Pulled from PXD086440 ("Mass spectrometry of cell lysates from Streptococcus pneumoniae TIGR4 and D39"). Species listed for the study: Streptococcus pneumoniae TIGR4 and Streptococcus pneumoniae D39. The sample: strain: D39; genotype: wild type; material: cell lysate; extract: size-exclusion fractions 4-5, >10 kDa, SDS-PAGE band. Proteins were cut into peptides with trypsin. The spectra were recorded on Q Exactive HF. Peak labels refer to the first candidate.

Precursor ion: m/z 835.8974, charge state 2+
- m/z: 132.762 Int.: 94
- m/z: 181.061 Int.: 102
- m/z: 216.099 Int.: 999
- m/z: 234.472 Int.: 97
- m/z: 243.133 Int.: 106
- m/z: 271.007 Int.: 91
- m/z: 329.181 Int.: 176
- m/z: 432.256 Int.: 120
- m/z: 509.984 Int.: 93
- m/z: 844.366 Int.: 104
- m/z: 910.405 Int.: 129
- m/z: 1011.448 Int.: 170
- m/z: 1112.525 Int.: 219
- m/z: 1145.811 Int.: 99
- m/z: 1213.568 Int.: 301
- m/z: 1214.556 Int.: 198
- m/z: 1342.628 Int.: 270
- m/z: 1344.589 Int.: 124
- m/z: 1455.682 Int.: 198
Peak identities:
y3	432.256
y9	1112.525
y10	1213.568
y11	1342.628
y12	1455.682
b2	216.099
b3	329.181
int. IE	243.133
ID: SQIETTTSEFDREK
How sure: 90%
Formula: C69H111N19O29; Theoretical neutral mass: 1669.7795 Da; Mass error: +0.4 ppm; Bond coverage: 5 of 13; From protein: Chaperonin GroEL (groEL, Q04IQ3); Species: Streptococcus pneumoniae; Order not shown by the fragments: S1-Q2, T6-D11, R12-K14